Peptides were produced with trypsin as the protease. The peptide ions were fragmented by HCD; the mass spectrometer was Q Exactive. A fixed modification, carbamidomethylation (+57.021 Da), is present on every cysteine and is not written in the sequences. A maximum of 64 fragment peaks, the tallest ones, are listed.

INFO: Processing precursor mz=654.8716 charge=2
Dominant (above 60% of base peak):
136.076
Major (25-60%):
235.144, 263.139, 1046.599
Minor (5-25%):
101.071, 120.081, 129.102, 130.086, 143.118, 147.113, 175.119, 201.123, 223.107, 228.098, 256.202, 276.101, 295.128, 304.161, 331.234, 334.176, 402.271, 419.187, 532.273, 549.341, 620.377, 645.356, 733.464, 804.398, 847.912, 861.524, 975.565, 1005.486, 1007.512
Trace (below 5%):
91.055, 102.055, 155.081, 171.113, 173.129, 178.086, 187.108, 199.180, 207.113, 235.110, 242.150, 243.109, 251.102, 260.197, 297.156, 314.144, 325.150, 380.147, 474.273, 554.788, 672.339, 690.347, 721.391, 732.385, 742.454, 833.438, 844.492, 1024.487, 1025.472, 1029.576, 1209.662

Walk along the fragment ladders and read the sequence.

Neutral mass 1307.729 Da (precursor m/z 654.8716, 2+).

y ions read from the C-terminal end; the starting point is water plus a proton (19.018):
y1 147.113: +128.095 = K
y2 260.197: +113.084 = L/I
y3 331.234: +71.037 = A
y4 402.271: +71.037 = A
y5 549.341: +147.070 = F
y6 620.377: +71.036 = A
y7 733.464: +113.087 = L/I
y8 861.524: +128.060 = Q
y9 975.565: +114.041 = N
y10 1046.599: +71.034 = A
y11 1209.662: +163.063 = Y
Spacing between the final y ion and MH+: 99.07 = V

b series | from N-terminus | start H+ (1.007):
b2 263.139: +262.132 = a gap that may be V + Y (this step gives no order)
b3 334.176: +71.037 = A

The peptide comes out as VYANQLAFAALK, calculated mass 1307.724 Da. Note that the steps do not separate L from I.

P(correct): 0.99
Ion assignments:
m/z 101.071: imm(Q)
m/z 120.081: imm(F)
m/z 129.102: y1-H2O
m/z 130.086: y1-NH3
m/z 136.076: imm(Y)
m/z 147.113: y1
m/z 207.113: int. YA-CO
m/z 235.110: int. YA
m/z 235.144: a2
m/z 242.150: int. QL
m/z 243.109: int. NQ
m/z 260.197: y2
m/z 263.139: b2
m/z 314.144: int. ANQ
m/z 331.234: y3
m/z 334.176: b3
m/z 402.271: y4
m/z 549.341: y5
m/z 620.377: y6
m/z 672.339: b6-NH3
m/z 733.464: y7
m/z 844.492: y8-NH3
m/z 861.524: y8
m/z 975.565: y9
m/z 1029.576: y10-NH3
m/z 1046.599: y10
m/z 1209.662: y11